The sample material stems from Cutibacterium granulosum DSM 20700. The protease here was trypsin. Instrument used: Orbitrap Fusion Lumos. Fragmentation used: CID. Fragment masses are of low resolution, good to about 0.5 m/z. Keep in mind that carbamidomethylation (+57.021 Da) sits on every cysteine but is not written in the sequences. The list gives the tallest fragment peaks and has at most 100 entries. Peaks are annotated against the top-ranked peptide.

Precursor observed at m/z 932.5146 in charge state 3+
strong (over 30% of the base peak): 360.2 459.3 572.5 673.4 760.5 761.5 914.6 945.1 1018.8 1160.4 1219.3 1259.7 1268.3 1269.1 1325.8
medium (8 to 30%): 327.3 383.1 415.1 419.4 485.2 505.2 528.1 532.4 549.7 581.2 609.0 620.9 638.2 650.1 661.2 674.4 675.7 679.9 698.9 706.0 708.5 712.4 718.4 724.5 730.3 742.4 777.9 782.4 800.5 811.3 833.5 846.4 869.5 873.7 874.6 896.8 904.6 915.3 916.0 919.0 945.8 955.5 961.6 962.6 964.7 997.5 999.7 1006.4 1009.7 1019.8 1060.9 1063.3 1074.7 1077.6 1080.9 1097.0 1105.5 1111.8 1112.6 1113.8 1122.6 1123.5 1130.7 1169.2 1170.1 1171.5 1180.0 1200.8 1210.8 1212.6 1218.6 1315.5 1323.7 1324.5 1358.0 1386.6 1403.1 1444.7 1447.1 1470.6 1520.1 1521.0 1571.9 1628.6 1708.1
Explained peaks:
360.2  y3
459.3  y4
572.5  y5
673.4  y6
760.5  y7
873.7  y8
1130.7  y11
1259.7  y12
679.9  y13++
1122.6  b11
833.5  b16++
1018.8  b20++
1169.2  b23++
1218.6  b24++
1268.3  b25++
742.4  y7-H2O
1009.7  b20-H2O++
1160.4  b23-H2O++
674.4  y6 iso1
761.5  y7 iso1
Interpretation: VIAAHGTLFIVAEDVEGEALSTLVVNK
Confidence: firm
Other possibilities: none
PTMs: none; Chemical formula: C126H207N31O40; Calculated mass: 2794.5117 Da; Mass error: +3.7 ppm; Intensity explained: 32%